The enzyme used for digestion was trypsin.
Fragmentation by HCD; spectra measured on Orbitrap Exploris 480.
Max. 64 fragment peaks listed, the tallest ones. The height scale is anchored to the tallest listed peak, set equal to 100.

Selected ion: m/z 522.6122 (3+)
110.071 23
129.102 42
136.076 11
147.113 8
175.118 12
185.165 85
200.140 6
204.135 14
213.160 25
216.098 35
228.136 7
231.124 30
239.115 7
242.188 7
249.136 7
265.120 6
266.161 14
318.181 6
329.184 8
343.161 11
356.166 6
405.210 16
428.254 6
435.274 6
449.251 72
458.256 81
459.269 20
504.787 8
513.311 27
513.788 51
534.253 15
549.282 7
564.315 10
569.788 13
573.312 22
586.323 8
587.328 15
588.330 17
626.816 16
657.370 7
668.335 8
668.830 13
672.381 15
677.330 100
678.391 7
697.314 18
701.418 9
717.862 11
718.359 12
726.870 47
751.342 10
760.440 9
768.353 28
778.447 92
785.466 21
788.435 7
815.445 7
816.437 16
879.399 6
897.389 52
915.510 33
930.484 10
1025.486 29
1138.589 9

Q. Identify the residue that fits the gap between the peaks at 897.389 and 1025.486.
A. For a gap of 128.097, the match is lysine (K), with residue mass 128.095.

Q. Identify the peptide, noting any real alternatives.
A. IVTNLKEAYESNGK (almost certain, 99%)

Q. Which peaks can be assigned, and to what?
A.
147.113	y1
204.135	y2
318.181	y3
405.210	y4
534.253	y5
697.314	y6
768.353	y7
897.389	y8
1025.486	y9
1138.589	y10
569.788	y10 2+
626.816	y11 2+
677.330	y12 2+
726.870	y13 2+
213.160	b2
428.254	b4
129.102	y1-H2O
879.399	y8-H2O
668.335	y12-H2O 2+
668.830	y12-NH3 2+
717.862	y13-H2O 2+
718.359	y13-NH3 2+
185.165	a2
200.140	int NL-CO
216.098	int TN
228.136	int NL
242.188	int LK
329.184	int TNL
136.076	imm Y

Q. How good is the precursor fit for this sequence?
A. Expected m/z 522.6105; deviation +3.2 ppm.

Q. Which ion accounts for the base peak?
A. m/z 677.330 is due to y12 2+, that is, the last 12 residues (TNLKEAYESNGK), charge 2+.

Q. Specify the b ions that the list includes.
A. b2 and b4.

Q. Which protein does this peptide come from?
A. Protein translocase subunit SecA (secA, F0RFD6, Cellulophaga lytica), residues 932 to 945.